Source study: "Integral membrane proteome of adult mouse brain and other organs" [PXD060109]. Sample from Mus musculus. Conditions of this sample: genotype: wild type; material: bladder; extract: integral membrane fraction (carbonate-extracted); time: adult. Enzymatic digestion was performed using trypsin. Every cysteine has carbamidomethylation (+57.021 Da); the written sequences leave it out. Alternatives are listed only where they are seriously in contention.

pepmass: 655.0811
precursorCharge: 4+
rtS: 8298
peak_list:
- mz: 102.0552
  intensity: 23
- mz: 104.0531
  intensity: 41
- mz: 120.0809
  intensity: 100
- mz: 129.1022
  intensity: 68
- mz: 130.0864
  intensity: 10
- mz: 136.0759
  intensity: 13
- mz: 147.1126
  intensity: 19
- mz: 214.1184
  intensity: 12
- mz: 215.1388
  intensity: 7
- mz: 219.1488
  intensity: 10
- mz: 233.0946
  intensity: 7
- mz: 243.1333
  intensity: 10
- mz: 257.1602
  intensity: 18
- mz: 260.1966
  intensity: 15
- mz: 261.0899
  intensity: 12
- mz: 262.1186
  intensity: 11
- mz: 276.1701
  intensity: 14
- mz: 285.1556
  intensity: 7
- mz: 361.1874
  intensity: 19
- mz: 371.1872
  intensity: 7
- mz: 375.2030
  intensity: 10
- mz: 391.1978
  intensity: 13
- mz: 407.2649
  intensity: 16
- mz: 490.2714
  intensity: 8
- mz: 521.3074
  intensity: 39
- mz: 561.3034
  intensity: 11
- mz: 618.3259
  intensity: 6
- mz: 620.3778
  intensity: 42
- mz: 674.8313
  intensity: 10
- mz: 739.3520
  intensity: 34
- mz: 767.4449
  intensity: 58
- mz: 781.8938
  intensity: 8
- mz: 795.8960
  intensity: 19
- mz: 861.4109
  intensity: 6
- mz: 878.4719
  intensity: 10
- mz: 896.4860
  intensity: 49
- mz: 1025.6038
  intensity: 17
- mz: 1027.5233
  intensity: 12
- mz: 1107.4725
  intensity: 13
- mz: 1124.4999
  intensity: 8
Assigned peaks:
mz,ion
147.1126,y1 +K
260.1966,y2 +L
407.2649,y3 +F
521.3074,y4 +N
620.3778,y5 +V
767.4449,y6 +F
896.4860,y7 +E
1027.5233,y8 +M
276.1701,b2 +FK
391.1978,b3 +D
561.3034,b5 +VA
618.3259,b6 +G
1107.4725,b10
674.8313,b12++ +KL
739.3520,b13++ +E
795.8960,b14++ +I
861.4109,b15++ +M
129.1022,y1-H2O
130.0864,y1-NH3
878.4719,y7-H2O
214.1184,internal VN
215.1388,internal LE-CO
233.0946,internal ME-CO
243.1333,internal LE
261.0899,internal ME
262.1186,internal NF
361.1874,internal FVN
375.2030,internal NFL
102.0552,imm. E
104.0531,imm. M
120.0809,imm. F
Possible peptides:
1. FKDVAGCEEAKLEIMEFVNFLK (confidence 99%)
PTMs: only the fixed ones; Monoisotopic mass: 2616.2968 Da; Error: -0.6 ppm; Share of listed intensity explained: 88%; Backbone bonds with an ion: 15 of 21; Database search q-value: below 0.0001; Taxon: Mus musculus; Neutral mass: 2616.295 Da; Order not shown by the fragments: F1-K2, V4-A5, C7-A10, K11-L12